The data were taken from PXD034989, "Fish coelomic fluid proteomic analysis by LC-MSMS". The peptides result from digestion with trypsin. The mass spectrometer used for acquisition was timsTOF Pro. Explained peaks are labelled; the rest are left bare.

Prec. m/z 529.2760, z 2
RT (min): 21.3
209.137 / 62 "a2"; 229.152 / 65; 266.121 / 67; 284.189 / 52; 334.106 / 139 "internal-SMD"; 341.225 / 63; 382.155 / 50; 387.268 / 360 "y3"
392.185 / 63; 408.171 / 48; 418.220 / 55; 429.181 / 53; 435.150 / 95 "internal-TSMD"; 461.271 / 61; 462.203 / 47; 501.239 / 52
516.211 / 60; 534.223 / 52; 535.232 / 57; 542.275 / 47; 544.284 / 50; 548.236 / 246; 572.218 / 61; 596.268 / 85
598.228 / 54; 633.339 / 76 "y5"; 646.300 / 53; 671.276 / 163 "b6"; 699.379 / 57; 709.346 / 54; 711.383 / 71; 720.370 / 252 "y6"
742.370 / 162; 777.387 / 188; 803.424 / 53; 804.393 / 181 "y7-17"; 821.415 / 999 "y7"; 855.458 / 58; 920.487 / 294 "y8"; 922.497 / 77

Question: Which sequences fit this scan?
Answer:
* HVTSMDLVR (99%)

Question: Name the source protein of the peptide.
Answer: EMAP like 2 (A0A8C7UDZ8, Oncorhynchus mykiss), residues 713 to 721 (other genes whose proteins hold it: 16).

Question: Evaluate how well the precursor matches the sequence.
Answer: Theory gives m/z 529.2766; the error is then -1.1 ppm.

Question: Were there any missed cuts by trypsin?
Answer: No.

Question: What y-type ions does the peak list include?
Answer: y3, y5, y6, y7 and y8.